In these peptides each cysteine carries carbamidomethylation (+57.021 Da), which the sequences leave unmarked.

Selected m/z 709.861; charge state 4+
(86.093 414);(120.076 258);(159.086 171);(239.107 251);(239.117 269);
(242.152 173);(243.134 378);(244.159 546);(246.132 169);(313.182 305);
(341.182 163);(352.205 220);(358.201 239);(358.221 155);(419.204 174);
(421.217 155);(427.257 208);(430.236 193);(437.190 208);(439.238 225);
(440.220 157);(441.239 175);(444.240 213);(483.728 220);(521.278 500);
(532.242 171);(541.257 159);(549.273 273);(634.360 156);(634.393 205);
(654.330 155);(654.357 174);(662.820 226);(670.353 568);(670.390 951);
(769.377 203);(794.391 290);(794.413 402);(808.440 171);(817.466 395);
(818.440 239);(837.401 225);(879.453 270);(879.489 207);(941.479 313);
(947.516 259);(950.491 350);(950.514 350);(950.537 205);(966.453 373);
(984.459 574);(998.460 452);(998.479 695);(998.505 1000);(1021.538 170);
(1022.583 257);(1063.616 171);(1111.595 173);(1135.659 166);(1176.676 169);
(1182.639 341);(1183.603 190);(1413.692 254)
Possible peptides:
- THISSQNSELSSAALQALGFCLYNPK: 0.90
Modified residues: only the fixed ones
Formula: C123H194N34O41S
Theoretical neutral mass: 2835.3861 Da
Matched intensity: 36%
Cleavages seen: 14 of 25
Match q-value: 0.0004
From protein: Telomere-associated protein RIF1 (RIF1, Q5UIP0)
Taxon: Homo sapiens
Residues the ladder does not order: T1-H2, S5-Q6, N7-E9, S11-A14, L15-A17, N24-K26
Assigned peaks: {"y(3)": 358.20, "y(4)": 521.28, "y(5)": 634.36, "y(6)": 794.39, "y(7)": 941.48, "y(8)": 998.48, "y(9)": 1111.60, "b(2)": 239.12, "b(3)": 352.21, "b(4)": 439.24, "b(6)": 654.33, "b(9)": 984.46, "b(10)^2+": 549.27, "b(14)": 1413.69, "y(3)-NH3": 341.18, "y(15)-NH3^2+": 818.44, "b(4)-H2O": 421.22, "b(8)-H2O": 837.40, "b(8)-H2O^2+": 419.20, "b(9)-H2O": 966.45, "b(9)-H2O^2+": 483.73, "b(13)-H2O^2+": 662.82, "int ALG": 242.15, "int CLY": 437.19}

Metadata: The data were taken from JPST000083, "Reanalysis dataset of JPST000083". Sample species: Homo sapiens. The sample: strain: 414C2 induced pluripotent stem cell line; material: cells. The proteins were cleaved with trypsin. The spectra were recorded on TripleTOF 5600.